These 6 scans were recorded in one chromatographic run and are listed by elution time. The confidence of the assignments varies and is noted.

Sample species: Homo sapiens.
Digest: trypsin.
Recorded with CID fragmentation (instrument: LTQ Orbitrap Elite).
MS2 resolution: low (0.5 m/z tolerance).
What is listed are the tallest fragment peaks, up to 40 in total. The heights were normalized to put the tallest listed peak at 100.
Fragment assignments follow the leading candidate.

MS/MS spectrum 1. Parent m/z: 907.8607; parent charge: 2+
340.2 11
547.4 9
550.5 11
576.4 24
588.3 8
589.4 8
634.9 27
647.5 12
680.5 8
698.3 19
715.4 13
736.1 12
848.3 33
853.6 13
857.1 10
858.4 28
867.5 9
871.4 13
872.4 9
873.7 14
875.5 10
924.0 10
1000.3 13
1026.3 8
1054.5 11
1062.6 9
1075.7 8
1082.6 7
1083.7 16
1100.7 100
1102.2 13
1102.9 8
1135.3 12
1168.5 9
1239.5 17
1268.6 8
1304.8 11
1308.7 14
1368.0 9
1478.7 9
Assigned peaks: y5 (576.4), y6 +A (647.5), y9 +NGG (875.5), y11 +PQ (1100.7), y13 +PA (1268.6), y13++ (634.9), b4 (547.4), b6 +PA (715.4), b9 +PQN (1054.5), b11 +GG (1168.5), b12 +A (1239.5), y11-H2O (1082.6), b6-NH3 (698.3), b13-H2O (1308.7)
Candidate sequences:
1) (fo)-EC(cam)DNPAPQNGGASC(cam)PGR [0.35]

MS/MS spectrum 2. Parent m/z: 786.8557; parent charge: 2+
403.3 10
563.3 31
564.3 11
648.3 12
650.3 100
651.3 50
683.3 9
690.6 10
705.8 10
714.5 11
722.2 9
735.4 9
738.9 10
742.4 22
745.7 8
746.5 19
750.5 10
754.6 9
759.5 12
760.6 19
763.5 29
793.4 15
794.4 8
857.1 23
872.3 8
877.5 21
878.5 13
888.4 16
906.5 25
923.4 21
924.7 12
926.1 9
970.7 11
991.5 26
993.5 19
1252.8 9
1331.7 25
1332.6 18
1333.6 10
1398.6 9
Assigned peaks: y3 +VER (403.3), y4 +C(cam) (563.3), y5 +S (650.3), y6 +I (763.5), y7 +N (877.5), y8 +N (991.5), y11 +N(-nh3)NE (1331.7), b8 (923.4), b12 (1398.6), b7-NH3 (793.4), b8-NH3 (906.5), b9-NH3 (993.5), y5 isotope (651.3), b7-NH3 isotope (794.4), y7 isotope (878.5), y11 isotope (1332.6)
Candidate sequences:
1) LQN(-nh3)NENNISC(cam)VER [0.35]
2) LQNN(-nh3)ENNISC(cam)VER [0.35]
The fragments leave the site open.

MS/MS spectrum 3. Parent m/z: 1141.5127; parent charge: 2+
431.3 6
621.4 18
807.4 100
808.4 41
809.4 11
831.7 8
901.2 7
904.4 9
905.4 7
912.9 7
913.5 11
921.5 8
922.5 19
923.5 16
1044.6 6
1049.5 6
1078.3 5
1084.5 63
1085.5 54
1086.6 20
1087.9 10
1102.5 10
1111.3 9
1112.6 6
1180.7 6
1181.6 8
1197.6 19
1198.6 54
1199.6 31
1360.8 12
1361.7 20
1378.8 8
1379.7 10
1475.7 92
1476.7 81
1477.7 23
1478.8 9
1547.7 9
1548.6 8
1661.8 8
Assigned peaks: y4 (621.4), y6 +GE (807.4), y7 +N(deam) (922.5), y9 +FE (1198.6), y12 +PHD (1547.7), y14++ +PR (901.2), y16++ +HC(cam) (1049.5), b9 (1084.5), b11 +FE (1360.8), b12 +N(deam) (1475.7), b14 +GE (1661.8), b14++ (831.7), b15++ +Y (912.9), y9-H2O (1180.7), y9-NH3 (1181.6), y6 isotope (808.4), b9 isotope (1085.5), y9 isotope (1199.6), b12 isotope (1476.7), y12 isotope (1548.6)
Candidate sequences:
1) AIHC(cam)PRPHDFEN(deam)GEYWPR [0.90]
Modifications: carbamidomethylation on C4 and deamidation on N12
Molecular formula: C102H140N30O29S
Cleavages seen: 8 of 17

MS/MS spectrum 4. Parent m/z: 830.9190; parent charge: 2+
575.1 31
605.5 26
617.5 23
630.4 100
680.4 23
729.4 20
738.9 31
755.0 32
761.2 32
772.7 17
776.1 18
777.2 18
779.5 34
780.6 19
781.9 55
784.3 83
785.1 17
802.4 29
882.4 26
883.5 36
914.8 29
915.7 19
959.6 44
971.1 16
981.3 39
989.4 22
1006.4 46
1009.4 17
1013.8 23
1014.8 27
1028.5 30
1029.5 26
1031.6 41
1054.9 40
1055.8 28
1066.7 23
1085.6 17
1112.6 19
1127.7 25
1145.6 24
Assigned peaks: y6 (630.4), y10 (1028.5), y11 +V (1127.7), y13++ +YW (738.9), b9 (1031.6), a5 (605.5), y7 or b6-H2O (729.4)
Candidate sequences:
1) ALYWVNGQVPDGVS(fo)K [0.35]

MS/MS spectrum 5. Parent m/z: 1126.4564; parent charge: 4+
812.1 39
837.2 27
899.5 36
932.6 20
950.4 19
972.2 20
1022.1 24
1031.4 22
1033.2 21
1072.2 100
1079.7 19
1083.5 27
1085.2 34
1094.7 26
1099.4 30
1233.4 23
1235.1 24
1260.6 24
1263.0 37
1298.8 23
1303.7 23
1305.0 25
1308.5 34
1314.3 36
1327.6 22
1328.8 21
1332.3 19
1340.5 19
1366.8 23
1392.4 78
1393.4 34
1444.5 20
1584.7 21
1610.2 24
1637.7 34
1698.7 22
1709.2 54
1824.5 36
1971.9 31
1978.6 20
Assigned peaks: y10 (1233.4), y19++ (1033.2), y35+++ (1314.3), b8 (1031.4), b22++ (1298.8)
Candidate sequences:
1) KC(cam)N(deam)C(cam)NEHSISC(cam)HFDMAVYLATGNVSGGVC(cam)DDC(cam)QHNTMGR [0.15]
2) KC(cam)NC(cam)N(deam)EHSISC(cam)HFDMAVYLATGNVSGGVC(cam)DDC(cam)QHNTMGR [0.15]
3) KC(cam)NC(cam)NEHSISC(cam)HFDMAVYLATGN(deam)VSGGVC(cam)DDC(cam)QHNTMGR [0.15]

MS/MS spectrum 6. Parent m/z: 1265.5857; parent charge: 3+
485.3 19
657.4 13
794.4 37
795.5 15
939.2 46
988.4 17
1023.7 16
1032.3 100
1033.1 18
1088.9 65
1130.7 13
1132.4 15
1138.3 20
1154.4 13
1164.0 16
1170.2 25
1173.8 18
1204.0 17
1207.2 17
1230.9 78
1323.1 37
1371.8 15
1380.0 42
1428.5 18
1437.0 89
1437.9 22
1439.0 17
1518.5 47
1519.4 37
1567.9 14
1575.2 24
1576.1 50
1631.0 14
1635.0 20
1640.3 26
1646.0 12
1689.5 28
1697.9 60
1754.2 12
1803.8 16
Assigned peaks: y3 +YFR (485.3), y5 +GD (657.4), y6 +H (794.4), y10 (1154.4), y17++ (939.2), y23++ (1230.9), y25++ +LA (1323.1), y26++ +N (1380.0), y27++ +N (1437.0), y28++ +Y (1518.5), y29++ +N (1576.1), y30++ +E (1640.3), y31++ +D (1697.9), y32++ +L (1754.2), y32+++ (1170.2), y33++ +V (1803.8), y19-H2O++ (1023.7), y27-H2O++ (1428.5), y31+++ or b10-H2O (1132.4), y6 isotope (795.5)
Candidate sequences:
1) GMVLDENYNNLANAVISVSGIN(deam)HDVTSGDHGDYFR [0.40]
2) GMVLDENYNNLAN(deam)AVISVSGINHDVTSGDHGDYFR [0.30]
3) GMVLDENYNN(deam)LANAVISVSGINHDVTSGDHGDYFR [0.05]
The fragments leave the site open.